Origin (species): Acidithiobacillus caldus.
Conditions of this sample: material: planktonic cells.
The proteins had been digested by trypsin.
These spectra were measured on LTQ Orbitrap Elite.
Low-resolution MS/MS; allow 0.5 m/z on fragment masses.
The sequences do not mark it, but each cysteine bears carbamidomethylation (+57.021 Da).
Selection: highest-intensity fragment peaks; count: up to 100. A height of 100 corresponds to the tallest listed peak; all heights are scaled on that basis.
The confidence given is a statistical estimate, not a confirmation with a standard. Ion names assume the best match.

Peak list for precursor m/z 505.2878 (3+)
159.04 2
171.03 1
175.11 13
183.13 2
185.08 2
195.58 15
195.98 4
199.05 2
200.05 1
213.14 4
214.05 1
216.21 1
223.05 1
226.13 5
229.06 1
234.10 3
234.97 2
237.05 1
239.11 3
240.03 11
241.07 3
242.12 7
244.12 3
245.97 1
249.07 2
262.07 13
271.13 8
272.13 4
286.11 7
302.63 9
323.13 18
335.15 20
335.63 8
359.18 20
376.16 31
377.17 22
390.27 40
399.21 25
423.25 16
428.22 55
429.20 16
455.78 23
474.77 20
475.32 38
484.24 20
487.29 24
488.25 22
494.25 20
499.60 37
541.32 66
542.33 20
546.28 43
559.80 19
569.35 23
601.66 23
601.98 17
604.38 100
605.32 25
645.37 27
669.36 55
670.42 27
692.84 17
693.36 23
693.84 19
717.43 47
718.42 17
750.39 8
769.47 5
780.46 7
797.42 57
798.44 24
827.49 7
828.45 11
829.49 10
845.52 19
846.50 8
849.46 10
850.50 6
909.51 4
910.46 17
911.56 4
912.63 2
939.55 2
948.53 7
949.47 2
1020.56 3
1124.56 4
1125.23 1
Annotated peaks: 234.10 y2, 390.27 y3, 604.38 y5, 302.63 y5(2+), 717.43 y6, 359.18 y6(2+), 240.03 y6(3+), 845.52 y7, 423.25 y7(2+), 286.11 b2, 428.22 b4, 541.32 b5, 271.13 b5(2+), 669.36 b6, 335.15 b6(2+), 797.42 b7, 399.21 b7(2+), 910.46 b8, 455.78 b8(2+), 1124.56 b10, 827.49 y7-H2O, 828.45 y7-NH3, 780.46 b7-NH3, 487.29 y8(2+) or y4-H2O, 499.60 precursor-H2O(3+), 429.20 b4 iso1, 542.33 b5 iso1, 605.32 y5 iso1, 670.42 b6 iso1, 718.42 y6 iso1, 798.44 b7 iso1, 846.50 y7 iso1, 911.56 b8 iso1
Ranking:
1. REAALQQLVDRSK - almost certain
Monoisotopic mass: 1512.8372 Da
Matched intensity: 59%
Bond coverage: 8 of 12
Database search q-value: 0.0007
Observed mass: 1512.842 Da
Order not fixed by the main ion series: R1-E2, V9-D10, S12-K13